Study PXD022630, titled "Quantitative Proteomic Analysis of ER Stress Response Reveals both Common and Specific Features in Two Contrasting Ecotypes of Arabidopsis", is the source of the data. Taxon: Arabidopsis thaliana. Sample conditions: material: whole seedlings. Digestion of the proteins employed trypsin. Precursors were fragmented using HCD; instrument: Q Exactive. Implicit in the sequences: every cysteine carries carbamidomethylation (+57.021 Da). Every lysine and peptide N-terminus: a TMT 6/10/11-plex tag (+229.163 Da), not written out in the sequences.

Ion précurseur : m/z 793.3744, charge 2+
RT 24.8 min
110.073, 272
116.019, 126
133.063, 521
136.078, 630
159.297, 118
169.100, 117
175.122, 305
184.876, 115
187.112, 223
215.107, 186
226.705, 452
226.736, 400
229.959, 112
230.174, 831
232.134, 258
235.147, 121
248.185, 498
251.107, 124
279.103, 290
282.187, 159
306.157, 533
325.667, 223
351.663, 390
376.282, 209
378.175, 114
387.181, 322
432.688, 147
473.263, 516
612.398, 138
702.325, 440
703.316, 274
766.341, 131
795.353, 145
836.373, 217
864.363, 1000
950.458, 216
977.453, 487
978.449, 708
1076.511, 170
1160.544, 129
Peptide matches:
1) GADCCALVYDVN [firm, 99%]
Theoretical neutral mass: 1584.7115 Da
Precursor error: +14.3 ppm
Matched intensity: 40%
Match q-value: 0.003
Observed mass: 1584.734 Da
Specificity: one end was not made by the enzyme
Stretches of unproven order: G1-D3, C4-A6, Y9-D10
Identified fragments: 133.063 = y1, 232.134 = y2, 473.263 = b3, 864.363 = b6, 977.453 = b7, 1076.511 = b8, 215.107 = y2-NH3, 836.373 = a6, 378.175 = internal VYD, 136.078 = Imm-Y, 230.174 = whole tag